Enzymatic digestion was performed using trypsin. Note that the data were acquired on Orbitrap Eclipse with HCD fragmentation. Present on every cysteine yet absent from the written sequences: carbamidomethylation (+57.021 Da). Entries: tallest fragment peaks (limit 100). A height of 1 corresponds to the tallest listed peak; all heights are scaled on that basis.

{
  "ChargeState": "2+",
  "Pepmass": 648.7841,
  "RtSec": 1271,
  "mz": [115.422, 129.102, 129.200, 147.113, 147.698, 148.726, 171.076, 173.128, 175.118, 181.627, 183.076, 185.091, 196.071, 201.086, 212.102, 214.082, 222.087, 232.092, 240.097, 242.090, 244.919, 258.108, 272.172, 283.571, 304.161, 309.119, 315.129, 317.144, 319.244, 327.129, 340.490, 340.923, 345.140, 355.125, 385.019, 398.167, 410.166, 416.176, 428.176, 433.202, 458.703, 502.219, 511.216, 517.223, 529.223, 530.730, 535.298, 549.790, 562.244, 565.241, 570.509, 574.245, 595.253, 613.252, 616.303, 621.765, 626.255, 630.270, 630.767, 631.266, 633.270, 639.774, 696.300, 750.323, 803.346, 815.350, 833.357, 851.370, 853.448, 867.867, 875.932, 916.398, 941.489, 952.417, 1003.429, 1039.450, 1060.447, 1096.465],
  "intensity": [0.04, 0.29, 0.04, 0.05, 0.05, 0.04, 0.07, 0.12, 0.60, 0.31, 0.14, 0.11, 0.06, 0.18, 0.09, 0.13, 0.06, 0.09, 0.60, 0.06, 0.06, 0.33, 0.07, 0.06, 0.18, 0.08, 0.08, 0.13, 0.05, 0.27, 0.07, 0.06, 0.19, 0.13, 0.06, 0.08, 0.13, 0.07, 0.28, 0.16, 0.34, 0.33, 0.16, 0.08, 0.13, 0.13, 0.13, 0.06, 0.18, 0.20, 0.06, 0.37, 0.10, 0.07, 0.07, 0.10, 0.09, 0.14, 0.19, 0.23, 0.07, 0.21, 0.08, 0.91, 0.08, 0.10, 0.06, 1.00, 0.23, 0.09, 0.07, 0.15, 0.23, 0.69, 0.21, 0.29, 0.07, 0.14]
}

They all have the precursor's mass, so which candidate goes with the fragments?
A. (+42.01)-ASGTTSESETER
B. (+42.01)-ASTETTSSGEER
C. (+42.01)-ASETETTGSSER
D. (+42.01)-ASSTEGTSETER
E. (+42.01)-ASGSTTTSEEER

E
Matches among the b and y ions: 7 for A, 6 for B, 4 for C, 4 for D and 12 for E.

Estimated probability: 99%
Fragment annotation:
- 175.118: y1
- 183.076: b2-H2O
- 201.086: b2
- 214.082: int(SGS-H2O)
- 232.092: int(SGS)
- 240.097: b3-H2O
- 258.108: b3
- 304.161: y2
- 317.144: a4
- 327.129: b4-H2O
- 345.140: b4
- 416.176: y3-NH3
- 428.176: b5-H2O
- 433.202: y3
- 529.223: b6-H2O
- 562.244: y4
- 630.270: b7-H2O
- 631.266: y5-H2O
- 639.774: precursor-H2O^2
- 750.323: y6
- 833.357: y7-H2O
- 851.370: y7
- 952.417: y8
- 1039.450: y9
- 1096.465: y10